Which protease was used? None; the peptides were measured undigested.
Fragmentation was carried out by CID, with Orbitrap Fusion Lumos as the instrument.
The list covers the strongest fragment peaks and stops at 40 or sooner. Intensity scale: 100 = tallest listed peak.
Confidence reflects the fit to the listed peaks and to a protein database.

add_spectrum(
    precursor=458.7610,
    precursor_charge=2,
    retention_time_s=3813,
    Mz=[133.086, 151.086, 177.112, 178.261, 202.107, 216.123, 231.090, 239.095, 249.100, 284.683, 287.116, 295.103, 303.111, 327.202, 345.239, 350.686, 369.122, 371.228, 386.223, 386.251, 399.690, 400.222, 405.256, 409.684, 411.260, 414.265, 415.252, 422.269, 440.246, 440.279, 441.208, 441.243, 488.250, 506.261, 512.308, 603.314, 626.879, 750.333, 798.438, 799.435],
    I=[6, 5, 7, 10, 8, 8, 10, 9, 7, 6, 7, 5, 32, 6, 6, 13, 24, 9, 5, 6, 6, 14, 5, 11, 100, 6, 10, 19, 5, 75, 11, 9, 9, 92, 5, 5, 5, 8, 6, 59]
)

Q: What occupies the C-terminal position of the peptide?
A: Valine, symbol V.

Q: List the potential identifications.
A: LQYTPPVV (prob. 99%)

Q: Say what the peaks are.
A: 411.260 is y(4) | 506.261 is b(4) | 799.435 is b(7) | 488.250 is b(4)-H2O | 512.308 is y(5) | 603.314 is b(5)

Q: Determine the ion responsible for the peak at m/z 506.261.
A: Peak m/z 506.261 -> b(4): the first 4 residues (LQYT), charge 1+.

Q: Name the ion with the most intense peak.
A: The peak at m/z 411.260 is assigned to y(4), which represents the last 4 residues (PPVV), charge 1+.